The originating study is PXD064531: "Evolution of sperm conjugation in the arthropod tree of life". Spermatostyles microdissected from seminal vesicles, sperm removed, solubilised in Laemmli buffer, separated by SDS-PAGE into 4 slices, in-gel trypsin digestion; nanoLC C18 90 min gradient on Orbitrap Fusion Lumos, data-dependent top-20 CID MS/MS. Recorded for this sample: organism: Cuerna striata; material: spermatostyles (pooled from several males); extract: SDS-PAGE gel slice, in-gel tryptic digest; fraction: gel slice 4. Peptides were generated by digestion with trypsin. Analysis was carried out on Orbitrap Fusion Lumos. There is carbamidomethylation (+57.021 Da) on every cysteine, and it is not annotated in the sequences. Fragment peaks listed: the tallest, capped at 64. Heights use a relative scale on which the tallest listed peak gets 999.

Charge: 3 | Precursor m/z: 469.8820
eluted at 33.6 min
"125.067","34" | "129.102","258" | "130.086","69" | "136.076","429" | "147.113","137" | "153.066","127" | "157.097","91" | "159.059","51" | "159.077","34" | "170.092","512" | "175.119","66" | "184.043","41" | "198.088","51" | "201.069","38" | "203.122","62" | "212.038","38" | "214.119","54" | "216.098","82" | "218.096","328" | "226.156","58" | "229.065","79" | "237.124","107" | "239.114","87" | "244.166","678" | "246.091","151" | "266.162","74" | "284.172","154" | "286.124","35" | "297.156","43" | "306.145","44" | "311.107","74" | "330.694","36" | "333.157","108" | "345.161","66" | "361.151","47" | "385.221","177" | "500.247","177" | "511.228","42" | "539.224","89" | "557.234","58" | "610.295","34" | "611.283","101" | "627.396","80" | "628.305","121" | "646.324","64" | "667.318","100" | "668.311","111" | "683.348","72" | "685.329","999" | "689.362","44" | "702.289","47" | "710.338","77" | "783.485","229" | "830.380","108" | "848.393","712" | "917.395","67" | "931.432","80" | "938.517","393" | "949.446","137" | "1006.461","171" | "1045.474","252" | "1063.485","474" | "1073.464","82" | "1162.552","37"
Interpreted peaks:
147.113	y1+
284.172	y2+
385.221	y3+
500.247	y4+
628.305	y5+
685.329	y6+
848.393	y7+
949.446	y8+
1006.461	y9+
1063.485	y10+
1162.552	y11+
246.091	b2+
345.161	b3+
129.102	y1-H2O+
130.086	y1-NH3+
266.162	y2-H2O+
610.295	y5-H2O+
611.283	y5-NH3+
306.145	y5-NH3++
667.318	y6-H2O+
830.380	y7-H2O+
931.432	y8-H2O+
1045.474	y10-H2O+
229.065	b2-NH3+
218.096	a2+
157.097	int. VG
159.077	int. GT
198.088	int. GGT-H2O
214.119	int. VGG
216.098	int. GGT
239.114	int. TH
136.076	immonium Y
Possible sequences: {"NMVGGTYGQDTHK": "very strong, 99%"}
Error: -0.5 ppm; Intensity explained: 62%; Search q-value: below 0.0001; Observed mass: 1406.624 Da; Order not fixed by the main ion series: N1-M2